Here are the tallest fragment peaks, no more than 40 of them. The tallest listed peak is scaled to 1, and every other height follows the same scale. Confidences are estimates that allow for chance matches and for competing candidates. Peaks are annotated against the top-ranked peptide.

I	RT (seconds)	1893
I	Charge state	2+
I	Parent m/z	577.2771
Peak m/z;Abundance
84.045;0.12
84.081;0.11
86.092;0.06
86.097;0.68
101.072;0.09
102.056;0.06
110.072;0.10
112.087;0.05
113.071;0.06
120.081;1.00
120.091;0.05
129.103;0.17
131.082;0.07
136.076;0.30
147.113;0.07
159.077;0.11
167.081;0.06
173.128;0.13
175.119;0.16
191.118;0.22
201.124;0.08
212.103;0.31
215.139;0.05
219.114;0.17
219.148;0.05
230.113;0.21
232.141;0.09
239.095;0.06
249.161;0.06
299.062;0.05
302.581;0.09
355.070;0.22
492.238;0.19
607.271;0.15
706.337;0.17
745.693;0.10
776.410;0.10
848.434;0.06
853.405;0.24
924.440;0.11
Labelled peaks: 175.12: y1, 492.24: y3, 607.27: y4, 706.34: y5, 853.41: y6, 924.44: y7, 159.08: b2, 230.11: b3, 212.10: b3-H2O, 131.08: a2, 191.12: internal-AF-CO, 219.11: internal-AF, 112.09: Imm-R-NH3, 120.08: Imm-F
Peptide call: ASAAFVDMWR (confident)
PTMs: none
Molecular formula: C52H76N14O14S
Monoisotopic mass: 1152.5386 Da
Mass error: +0.9 ppm
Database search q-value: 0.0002
Source protein: Uncharacterized protein (BN1205_060055, V4ZAT8)
Precursor neutral mass: 1152.540 Da
Order not fixed by the main ion series: A1-S2, M8-W9

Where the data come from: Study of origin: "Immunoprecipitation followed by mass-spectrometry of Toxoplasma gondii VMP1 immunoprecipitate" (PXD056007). The sample derives from Toxoplasma gondii RH. Conditions of this sample: strain: RH TIR1; material: tachyzoites grown in human foreskin fibroblasts; genotype: VMP1 auxin-inducible degron, HA-tagged; treatment: no auxin (IAA); time: 48 h post-infection; extract: anti-HA immunoprecipitate. Digested with trypsin. Recorded with HCD fragmentation (instrument: Q Exactive HF).